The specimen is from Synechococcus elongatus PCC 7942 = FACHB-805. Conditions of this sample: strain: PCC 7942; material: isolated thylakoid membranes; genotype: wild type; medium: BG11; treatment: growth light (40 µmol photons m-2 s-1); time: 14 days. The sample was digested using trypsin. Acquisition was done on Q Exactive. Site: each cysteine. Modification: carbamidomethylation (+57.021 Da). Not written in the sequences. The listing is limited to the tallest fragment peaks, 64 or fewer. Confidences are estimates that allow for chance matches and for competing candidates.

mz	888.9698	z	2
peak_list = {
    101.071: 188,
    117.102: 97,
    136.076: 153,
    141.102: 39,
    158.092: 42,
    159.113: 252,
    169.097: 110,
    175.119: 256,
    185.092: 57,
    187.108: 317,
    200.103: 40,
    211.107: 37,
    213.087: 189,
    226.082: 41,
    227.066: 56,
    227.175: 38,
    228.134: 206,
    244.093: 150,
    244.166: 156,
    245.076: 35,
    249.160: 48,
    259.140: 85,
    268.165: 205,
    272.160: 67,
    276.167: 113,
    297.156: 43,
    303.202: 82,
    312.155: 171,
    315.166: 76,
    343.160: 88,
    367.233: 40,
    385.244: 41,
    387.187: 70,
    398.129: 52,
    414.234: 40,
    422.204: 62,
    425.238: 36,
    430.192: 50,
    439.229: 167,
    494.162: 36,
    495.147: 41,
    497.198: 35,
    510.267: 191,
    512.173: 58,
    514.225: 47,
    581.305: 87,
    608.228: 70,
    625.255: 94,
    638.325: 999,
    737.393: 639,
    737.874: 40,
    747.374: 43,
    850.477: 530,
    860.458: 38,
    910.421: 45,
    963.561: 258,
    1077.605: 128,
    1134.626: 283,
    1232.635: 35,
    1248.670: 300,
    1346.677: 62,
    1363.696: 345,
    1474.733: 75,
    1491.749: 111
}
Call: VSVQDNGNLLVGAAYTR, probability 99%
Explained intensity: 79%
Bond coverage: 15 of 16
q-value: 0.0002
Protein match: SpoVT-AbrB domain-containing protein (Synpcc7942_2255, Q31KY4)
Protein's organism: Synechococcus elongatus
Order taken from the database: V1-S2
Assigned peaks: [(101.071, "immonium Q"), (136.076, "immonium Y"), (158.092, "y1-NH3"), (159.113, "a2"), (169.097, "b2-H2O"), (175.119, "y1"), (187.108, "b2"), (200.103, "internal GAA"), (227.175, "internal LL"), (228.134, "internal VQ"), (244.093, "internal QD"), (259.140, "y2-NH3"), (268.165, "b3-H2O"), (276.167, "y2"), (297.156, "internal SVQ-H2O"), (315.166, "internal SVQ"), (343.160, "internal VQD"), (414.234, "b4"), (422.204, "y3-NH3"), (430.192, "internal SVQD"), (439.229, "y3"), (510.267, "y4"), (581.305, "y5"), (638.325, "y6"), (737.393, "y7"), (737.874, "y14-NH3^2"), (850.477, "y8"), (910.421, "b9-NH3"), (963.561, "y9"), (1077.605, "y10"), (1134.626, "y11"), (1248.670, "y12"), (1346.677, "y13-NH3"), (1363.696, "y13"), (1474.733, "y14-NH3"), (1491.749, "y14")]